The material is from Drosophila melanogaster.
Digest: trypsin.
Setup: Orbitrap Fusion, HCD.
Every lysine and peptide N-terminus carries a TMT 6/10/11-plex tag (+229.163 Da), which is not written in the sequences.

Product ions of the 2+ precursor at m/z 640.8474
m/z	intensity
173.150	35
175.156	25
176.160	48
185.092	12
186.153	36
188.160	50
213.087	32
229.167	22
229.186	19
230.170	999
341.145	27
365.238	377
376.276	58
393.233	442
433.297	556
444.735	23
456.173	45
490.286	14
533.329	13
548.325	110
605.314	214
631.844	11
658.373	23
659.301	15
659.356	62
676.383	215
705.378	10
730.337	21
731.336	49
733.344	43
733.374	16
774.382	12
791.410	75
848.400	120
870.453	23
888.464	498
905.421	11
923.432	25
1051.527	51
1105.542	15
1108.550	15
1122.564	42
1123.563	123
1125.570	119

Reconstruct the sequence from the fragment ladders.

Precursor (2+) at m/z 640.8474: neutral mass 1279.680 Da.

The y series is read from the C-terminus and starts from water plus a proton (19.018):
y1 376.276: +357.258 = K(+229.16)
y2 433.297: +57.021 = G
y3 548.325: +115.028 = D
y4 676.383: +128.058 = Q
y5 791.410: +115.027 = D
y6 888.464: +97.054 = P
End of the y ladder to MH+: 392.22 = Y with the terminal +229.16

b series, reading in from the N-terminus, initial value a proton (1.007):
b1 393.233: +392.226 = Y with the terminal +229.16
b2 490.286: +97.053 = P
b3 605.314: +115.028 = D
b4 733.374: +128.060 = Q
b5 848.400: +115.026 = D
b6 905.421: +57.021 = G
Last b ion to whole peptide (MH+, less water): 357.26 = K(+229.16)

The peptide matched here is YPDQDGK; its mass is calculated as 1279.681 Da.

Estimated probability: 0.99
Assigned peaks: 230.17 [whole tag] | 433.30 [y2] | 888.46 [y6] | 393.23 [b1] | 365.24 [a1] | 676.38 [y4] | 605.31 [b3] | 848.40 [b5] | 548.33 [y3] | 791.41 [y5] | 659.36 [y4-NH3] | 376.28 [y1] | 456.17 [int. PDQD] | 213.09 [int. PD] | 341.15 [int. PDQ] | 658.37 [y4-H2O] | 444.74 [y6++] | 870.45 [y6-H2O] | 733.37 [b4] | 490.29 [b2] | 185.09 [int. PD-CO] | 774.38 [y5-NH3] | 631.84 [prec-H2O++] | 905.42 [b6] | 705.38 [a4]